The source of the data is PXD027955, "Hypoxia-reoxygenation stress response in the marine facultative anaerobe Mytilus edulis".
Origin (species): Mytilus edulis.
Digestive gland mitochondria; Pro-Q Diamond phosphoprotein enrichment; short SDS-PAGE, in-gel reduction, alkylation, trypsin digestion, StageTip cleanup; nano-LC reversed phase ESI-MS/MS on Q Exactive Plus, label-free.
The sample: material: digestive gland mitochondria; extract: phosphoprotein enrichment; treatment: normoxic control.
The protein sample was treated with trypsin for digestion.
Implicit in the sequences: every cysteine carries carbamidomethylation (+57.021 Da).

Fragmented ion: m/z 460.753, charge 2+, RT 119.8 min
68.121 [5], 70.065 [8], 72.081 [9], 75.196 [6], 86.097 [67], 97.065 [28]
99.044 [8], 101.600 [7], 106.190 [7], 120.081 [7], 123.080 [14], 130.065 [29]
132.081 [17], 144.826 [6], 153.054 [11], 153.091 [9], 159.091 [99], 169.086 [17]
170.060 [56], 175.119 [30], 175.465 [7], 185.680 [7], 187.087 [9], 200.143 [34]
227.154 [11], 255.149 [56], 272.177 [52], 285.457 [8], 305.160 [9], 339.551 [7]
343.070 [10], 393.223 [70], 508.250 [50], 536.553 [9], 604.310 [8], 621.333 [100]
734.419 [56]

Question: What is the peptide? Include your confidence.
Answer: WLIDAFR
Confidence: confident, 99%

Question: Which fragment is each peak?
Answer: immonium L/I 86.10 | immonium F 120.08 | immonium W 159.09 | y1 175.12 | a2 272.18 | y2-NH3 305.16 | y3 393.22 | y4 508.25 | y5-NH3 604.31 | y5 621.33 | y6 734.42